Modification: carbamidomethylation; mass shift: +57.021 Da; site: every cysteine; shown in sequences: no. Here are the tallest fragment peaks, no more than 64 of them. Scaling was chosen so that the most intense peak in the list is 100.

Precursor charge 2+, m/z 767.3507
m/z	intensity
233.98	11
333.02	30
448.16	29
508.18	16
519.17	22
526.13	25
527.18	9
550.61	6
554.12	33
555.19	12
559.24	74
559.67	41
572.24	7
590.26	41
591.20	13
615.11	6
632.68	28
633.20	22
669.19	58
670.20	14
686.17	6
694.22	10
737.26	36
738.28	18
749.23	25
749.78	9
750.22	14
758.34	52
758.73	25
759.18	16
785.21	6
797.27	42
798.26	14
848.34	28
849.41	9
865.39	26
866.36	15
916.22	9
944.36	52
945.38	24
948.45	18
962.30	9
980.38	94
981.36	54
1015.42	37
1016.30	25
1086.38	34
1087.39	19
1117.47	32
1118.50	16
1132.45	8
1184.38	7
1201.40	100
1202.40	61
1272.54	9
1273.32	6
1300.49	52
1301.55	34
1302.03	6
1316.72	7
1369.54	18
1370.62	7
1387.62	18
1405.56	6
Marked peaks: b11 at 1201.40 | y9 at 980.38 | y10++ at 559.24 | b11 isotope at 1202.40 | b6 at 669.19 | y9 isotope at 981.36 | b12 at 1300.49 | b8 at 944.36 | p-H2O++ at 758.34 | b7 at 797.27 | y6 at 590.26 | b9 at 1015.42 | y7 at 737.26 | b10 at 1086.38 | b12 isotope at 1301.55 | b5 at 554.12 | y10 at 1117.47 | y3 at 333.02 | y4 at 448.16 | y8-NH3 at 848.34 | y11++ at 632.68 | y8 at 865.39 | a5 at 526.13 | b9 isotope at 1016.30 | b8 isotope at 945.38 | y5 at 519.17 | b10 isotope at 1087.39 | b13-H2O at 1369.54 | b13 at 1387.62 | y7 isotope at 738.28 | b9++ at 508.18 | y10 isotope at 1118.50 | y8 isotope at 866.36 | b6 isotope at 670.20 | b7 isotope at 798.26 | y6 isotope at 591.20 | b5 isotope at 555.19 | y2 at 233.98 | b13++ at 694.22 | y8-NH3 isotope at 849.41 | y9-H2O at 962.30 | a12 at 1272.54 | y6-H2O at 572.24 | b11-NH3 at 1184.38 | y13-NH3 at 1405.56
Potential peptides:
* [Gln->pyro-Glu]-QSAFHDQFAADVSK (0.99)
Mods: cyclisation to pyroglutamate on the N-terminus
Calculated monoisotopic mass: 1532.6896 Da
Share of listed intensity explained: 85%
Bonds covered: 11 of 13
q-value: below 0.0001
Stretches of unproven order: Q1-A3

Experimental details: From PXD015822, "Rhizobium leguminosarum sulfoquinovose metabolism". This one is from Rhizobium cf. leguminosarum. Whole-cell lysates in SDS buffer, acetone precipitation, urea/thiourea resuspension, TCEP reduction, chloroacetamide alkylation, overnight trypsin digestion, C18 StageTip cleanup; label-free DDA on LTQ Orbitrap Elite. Conditions of this sample: material: whole cell lysate; treatment: sulfoquinovose. The digesting enzyme was trypsin. Acquisition: CID on LTQ Orbitrap Elite. MS2 resolution: low (0.5 m/z tolerance).